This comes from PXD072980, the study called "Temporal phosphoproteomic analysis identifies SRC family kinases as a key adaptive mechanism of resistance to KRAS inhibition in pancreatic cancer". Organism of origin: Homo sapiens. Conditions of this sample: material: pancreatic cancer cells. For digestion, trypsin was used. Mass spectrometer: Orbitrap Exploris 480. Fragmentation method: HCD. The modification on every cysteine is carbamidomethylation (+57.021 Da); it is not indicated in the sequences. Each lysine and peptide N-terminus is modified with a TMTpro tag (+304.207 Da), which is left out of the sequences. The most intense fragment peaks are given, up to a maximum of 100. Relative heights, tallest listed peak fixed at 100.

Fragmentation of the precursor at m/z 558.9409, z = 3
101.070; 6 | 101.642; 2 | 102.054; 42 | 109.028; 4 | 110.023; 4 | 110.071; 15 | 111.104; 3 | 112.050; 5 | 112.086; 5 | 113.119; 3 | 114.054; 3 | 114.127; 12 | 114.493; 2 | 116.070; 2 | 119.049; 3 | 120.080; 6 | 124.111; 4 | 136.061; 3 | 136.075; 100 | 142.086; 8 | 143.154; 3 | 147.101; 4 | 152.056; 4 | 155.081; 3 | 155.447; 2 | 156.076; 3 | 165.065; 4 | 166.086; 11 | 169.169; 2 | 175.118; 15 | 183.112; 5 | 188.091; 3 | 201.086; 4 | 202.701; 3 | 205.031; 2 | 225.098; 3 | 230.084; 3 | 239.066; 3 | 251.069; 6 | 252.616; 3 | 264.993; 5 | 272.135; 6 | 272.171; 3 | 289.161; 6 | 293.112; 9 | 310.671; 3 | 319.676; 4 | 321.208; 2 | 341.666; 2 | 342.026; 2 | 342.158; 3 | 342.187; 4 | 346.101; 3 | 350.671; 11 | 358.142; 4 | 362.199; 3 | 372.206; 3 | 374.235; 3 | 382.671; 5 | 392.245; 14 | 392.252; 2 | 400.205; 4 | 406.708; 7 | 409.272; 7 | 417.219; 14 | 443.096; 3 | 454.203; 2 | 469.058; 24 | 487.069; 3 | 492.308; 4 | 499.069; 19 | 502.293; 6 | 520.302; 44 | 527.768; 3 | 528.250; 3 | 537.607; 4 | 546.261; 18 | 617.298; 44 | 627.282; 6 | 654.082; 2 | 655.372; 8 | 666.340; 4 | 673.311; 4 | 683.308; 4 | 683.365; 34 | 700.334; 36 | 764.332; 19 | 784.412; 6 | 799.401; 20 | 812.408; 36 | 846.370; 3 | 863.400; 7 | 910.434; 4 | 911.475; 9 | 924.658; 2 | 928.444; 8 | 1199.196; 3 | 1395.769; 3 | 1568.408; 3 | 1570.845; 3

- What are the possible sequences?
  SQYEVM(ox)AEQNR (confidence 99%)

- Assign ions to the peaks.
  101.070  Q immonium
102.054  E immonium
112.086  R-NH3 immonium
136.075  Y immonium
175.118  y1
201.086  internal AE
272.135  y2-NH3
289.161  y2
293.112  internal YE
350.671  y6-CH4SO++
382.671  y6++
392.245  b1
417.219  y3
492.308  a2
502.293  b2-H2O
520.302  b2
528.250  y4-H2O
537.607  precursor-CH4SO+++
546.261  y4
617.298  y5
655.372  a3
666.340  b3-NH3
683.365  b3
700.334  y6-CH4SO
764.332  y6
784.412  a4
799.401  y7-CH4SO
812.408  b4
846.370  y7-NH3
863.400  y7
911.475  b5
928.444  y8-CH4SO

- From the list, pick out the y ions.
  y1, y2, y3, y4, y5, y6 and y7.

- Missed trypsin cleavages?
  None were missed.